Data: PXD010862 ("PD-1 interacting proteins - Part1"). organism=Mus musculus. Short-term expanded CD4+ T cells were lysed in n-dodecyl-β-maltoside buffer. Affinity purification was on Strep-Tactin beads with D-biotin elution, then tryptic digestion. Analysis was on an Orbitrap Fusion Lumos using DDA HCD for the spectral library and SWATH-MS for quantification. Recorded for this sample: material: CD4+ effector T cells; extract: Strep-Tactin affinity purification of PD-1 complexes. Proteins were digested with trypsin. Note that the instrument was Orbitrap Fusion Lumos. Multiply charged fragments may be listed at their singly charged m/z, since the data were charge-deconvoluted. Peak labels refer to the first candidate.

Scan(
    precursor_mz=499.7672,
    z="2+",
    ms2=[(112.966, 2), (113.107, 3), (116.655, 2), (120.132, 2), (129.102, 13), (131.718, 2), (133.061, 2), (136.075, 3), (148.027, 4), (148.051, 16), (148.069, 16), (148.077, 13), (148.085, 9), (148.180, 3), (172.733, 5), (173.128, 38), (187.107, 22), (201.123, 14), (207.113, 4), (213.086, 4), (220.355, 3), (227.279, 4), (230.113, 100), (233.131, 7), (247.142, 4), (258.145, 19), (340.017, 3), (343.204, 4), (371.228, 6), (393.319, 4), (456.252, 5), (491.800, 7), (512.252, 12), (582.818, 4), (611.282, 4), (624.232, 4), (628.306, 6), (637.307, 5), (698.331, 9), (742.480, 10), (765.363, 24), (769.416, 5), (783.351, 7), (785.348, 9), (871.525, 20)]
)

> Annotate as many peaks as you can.
133.061 = y1 +N; 230.113 = y2 +P; 628.306 = y6; 201.123 = b2 +TV; 258.145 = b3 +G; 371.228 = b4 +I; 769.416 = b8; 213.086 = y2-NH3; 611.282 = y6-NH3; 173.128 = a2

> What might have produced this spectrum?
TVGIVGNQPN
Chance of being right: 99%

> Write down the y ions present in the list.
y1, y2 and y6.

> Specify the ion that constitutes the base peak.
m/z 230.113 = y2; the last 2 residues (PN), charge 1+.

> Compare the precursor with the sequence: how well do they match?
Using the theoretical m/z of 499.7669, one obtains an error of +0.6 ppm.